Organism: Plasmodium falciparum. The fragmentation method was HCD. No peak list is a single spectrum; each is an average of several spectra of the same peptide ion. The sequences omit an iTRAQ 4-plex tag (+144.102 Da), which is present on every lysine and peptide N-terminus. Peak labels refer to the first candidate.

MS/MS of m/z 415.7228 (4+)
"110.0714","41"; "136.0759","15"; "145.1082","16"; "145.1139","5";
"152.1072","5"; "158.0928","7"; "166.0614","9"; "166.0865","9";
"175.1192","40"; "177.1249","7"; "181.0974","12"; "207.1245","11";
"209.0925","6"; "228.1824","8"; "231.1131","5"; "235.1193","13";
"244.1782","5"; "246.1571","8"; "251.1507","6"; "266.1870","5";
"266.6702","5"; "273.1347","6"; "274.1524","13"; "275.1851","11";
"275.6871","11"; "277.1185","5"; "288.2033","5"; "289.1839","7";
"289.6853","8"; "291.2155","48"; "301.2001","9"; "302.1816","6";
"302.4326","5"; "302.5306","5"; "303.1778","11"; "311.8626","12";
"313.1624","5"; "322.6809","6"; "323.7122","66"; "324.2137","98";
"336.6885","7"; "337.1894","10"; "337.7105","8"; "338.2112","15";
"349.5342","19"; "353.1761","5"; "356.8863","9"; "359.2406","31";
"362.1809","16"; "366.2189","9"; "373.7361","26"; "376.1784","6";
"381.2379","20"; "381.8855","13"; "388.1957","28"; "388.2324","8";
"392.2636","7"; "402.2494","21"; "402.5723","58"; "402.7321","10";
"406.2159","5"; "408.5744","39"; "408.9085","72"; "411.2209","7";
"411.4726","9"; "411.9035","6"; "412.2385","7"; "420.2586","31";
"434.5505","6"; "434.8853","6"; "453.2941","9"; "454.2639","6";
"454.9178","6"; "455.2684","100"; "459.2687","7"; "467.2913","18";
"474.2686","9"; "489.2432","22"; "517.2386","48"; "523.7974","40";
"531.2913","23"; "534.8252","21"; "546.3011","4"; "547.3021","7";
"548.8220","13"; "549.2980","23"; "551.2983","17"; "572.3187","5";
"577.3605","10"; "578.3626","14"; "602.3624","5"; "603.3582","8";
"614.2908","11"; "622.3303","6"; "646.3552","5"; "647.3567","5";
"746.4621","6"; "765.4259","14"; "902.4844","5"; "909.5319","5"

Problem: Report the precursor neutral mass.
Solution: Neutral mass: 1658.862 Da; formula: (m/z − 1.00728) × 4.

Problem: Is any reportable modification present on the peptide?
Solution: None to report.

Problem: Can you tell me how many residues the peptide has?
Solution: Residues: 11.

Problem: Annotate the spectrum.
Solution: {"y6++": 455.2684, "b3": 517.2386, "imm H": 110.0714, "y1": 175.1192, "y7++": 523.7974, "y3": 359.2406, "b2": 388.1957, "y5++": 373.7361, "a3": 489.2432, "y7+++": 349.5342, "internal YKD": 551.2983, "intact tag": 145.1082, "imm Y": 136.0759, "b1": 274.1524, "y8+++": 381.8855, "b4": 614.2908, "y4": 474.2686, "precursor-H2O++++ isotope": 411.4726, "a1": 246.1571, "precursor-H2O++++": 411.2209, "internal KDA": 459.2687, "y1-NH3": 158.0928, "b8+++ isotope": 434.8853, "internal YKDA": 622.3303, "b5++": 376.1784, "b8+++": 434.5505, "y5": 746.4621, "y8++": 572.3187, "y6": 909.5319, "y2": 288.2033}

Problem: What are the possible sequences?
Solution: {"ENEPHYKDAIR": "confident, 99%"}

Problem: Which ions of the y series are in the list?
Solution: y1, y2, y3, y4, y5, y6, y7 and y8.